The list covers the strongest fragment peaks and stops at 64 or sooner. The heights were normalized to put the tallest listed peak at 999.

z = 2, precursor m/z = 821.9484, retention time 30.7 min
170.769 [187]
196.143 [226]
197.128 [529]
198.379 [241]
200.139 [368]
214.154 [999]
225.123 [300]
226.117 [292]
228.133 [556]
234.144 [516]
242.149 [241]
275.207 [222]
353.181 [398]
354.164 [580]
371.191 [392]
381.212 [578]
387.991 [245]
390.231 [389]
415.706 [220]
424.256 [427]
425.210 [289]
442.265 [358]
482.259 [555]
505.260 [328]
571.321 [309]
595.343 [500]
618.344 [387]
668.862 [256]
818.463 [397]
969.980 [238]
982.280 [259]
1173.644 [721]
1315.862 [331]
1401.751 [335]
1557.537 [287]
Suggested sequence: QIEVLNQSIIDDKK (prob. 99%)
Modifications: none
Mass error: -7.0 ppm
Intensity explained: 52%
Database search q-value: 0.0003
Source protein: ATPase involved in DNA repair (Fjoh_4740, A5FAN4)
Protein positions: 661-674
Species: Flavobacterium johnsoniae
Order not shown by the fragments: Q1-I2, L5-Q7, S8-I9
Interpreted peaks:
170.769 [187] unassigned
196.143 [226] unassigned
197.128 [529] unassigned
198.379 [241] unassigned
200.139 [368] internal-LN-CO
214.154 [999] a2
225.123 [300] b2-NH3
226.117 [292] unassigned
228.133 [556] internal-LN
234.144 [516] unassigned
242.149 [241] b2
275.207 [222] y2
353.181 [398] b3-H2O
354.164 [580] b3-NH3
371.191 [392] b3
381.212 [578] unassigned
387.991 [245] unassigned
390.231 [389] y3
415.706 [220] unassigned
424.256 [427] unassigned
425.210 [289] unassigned
442.265 [358] internal-QSII
482.259 [555] unassigned
505.260 [328] y4
571.321 [309] unassigned
595.343 [500] unassigned
618.344 [387] y5
668.862 [256] unassigned
818.463 [397] y7
969.980 [238] unassigned
982.280 [259] unassigned
1173.644 [721] y10
1315.862 [331] unassigned
1401.751 [335] y12
1557.537 [287] unassigned

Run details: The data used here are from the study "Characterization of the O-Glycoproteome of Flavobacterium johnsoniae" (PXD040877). Source organism: Flavobacterium johnsoniae UW101. Experimental condition: strain: UW101; material: soluble fraction; extract: SDS-PAGE gel bands, trypsin digest. The digestion used trypsin. The peptides were measured on Orbitrap Fusion Lumos.